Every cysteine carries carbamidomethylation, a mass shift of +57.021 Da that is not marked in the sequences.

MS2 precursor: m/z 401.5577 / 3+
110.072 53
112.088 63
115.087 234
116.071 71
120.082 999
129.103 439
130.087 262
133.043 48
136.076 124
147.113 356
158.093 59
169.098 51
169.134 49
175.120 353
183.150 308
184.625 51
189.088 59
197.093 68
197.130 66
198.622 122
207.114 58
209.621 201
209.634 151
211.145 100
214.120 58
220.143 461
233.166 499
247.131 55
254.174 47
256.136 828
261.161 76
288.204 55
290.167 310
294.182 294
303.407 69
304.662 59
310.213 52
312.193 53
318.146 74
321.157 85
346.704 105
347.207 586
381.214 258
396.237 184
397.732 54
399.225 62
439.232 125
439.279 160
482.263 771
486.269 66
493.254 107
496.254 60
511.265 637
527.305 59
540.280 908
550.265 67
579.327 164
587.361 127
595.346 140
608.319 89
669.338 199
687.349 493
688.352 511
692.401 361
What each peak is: immonium R-NH3 112.09 | immonium F 120.08 | y1-H2O 129.10 | y1-NH3 130.09 | y1 147.11 | PI-CO internal 183.15 | TS internal 189.09 | b3++ 198.62 | PI internal 211.15 | b4-H2O++ 247.13 | b4++ 256.14 | y2 294.18 | b5++ 304.66 | PIT internal 312.19 | y6++ 346.70 | y3 381.21 | b3 396.24 | PITS internal 399.23 | y4 482.26 | b4-H2O 493.25 | b4 511.27 | y5 595.35 | b5 608.32 | y6 692.40
Proposed sequence: [-17.0265]-QKRDPITSFK
Match confidence: high, 99%
Mods: cyclisation to pyroglutamate on the N-terminus
Monoisotopic mass: 1201.6455 Da
Precursor error: +4.8 ppm
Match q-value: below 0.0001
Protein: Pyruvate dehydrogenase E1 component subunit alpha (Pdha1, Q7KVX1)

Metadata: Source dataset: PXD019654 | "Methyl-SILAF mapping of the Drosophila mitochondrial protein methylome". Species sampled: Drosophila melanogaster. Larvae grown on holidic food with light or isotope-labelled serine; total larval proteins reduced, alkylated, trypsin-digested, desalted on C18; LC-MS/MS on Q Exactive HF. For digestion, trypsin was used. The technique used to fragment the peptides was HCD.